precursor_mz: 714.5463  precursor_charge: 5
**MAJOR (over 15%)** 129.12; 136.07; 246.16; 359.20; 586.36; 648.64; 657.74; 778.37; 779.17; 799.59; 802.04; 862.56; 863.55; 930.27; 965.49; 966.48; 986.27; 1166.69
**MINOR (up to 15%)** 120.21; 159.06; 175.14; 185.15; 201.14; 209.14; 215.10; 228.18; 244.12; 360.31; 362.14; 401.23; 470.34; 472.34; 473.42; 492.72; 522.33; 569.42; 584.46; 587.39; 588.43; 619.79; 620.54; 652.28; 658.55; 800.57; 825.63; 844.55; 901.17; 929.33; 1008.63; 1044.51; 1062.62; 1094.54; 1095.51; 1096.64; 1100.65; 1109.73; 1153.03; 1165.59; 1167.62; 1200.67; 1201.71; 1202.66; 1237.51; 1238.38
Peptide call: HALAESFKDEQRFQLGLMDDAAECFENILAR selected as M+1 (confidence 85%) or anything else (confidence 15%)
Bond coverage: 15 of 30
Precursor neutral mass: 3567.695 Da (M+1 peak)
Fragment annotation: 120.21 F immonium; 175.14 y1; 209.14 b2; 228.18 y2-H2O; 246.16 y2; 359.20 y3; 360.31 y3 13C; 472.34 y4; 522.33 b5; 569.42 y5-NH3; 586.36 y5; 587.39 y5 13C; 657.74 b17+++; 778.37 b20+++; 799.59 y14++; 802.04 b21+++; 825.63 b22+++; 844.55 b14++ or y7-H2O; 862.56 y7; 863.55 y7 13C; 901.17 b15++; 929.33 b16++; 965.49 y8; 966.48 y8 13C; 986.27 b17++; 1094.54 y9; 1095.51 y9 13C; 1165.59 y10; 1166.69 b20++; 1237.51 b22++

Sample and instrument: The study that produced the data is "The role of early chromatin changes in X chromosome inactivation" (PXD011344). Sampled organism(s): Mus musculus. Recorded for this sample: strain: TX1072 female embryonic stem cell line or derived clone; material: embryonic stem cell nuclear extract; extract: anti-FLAG immunoprecipitation, on-bead digest. Proteolytic enzyme: trypsin. Acquisition details: instrument Orbitrap Fusion, fragmentation HCD. Fragment masses are of low resolution, good to about 0.5 m/z.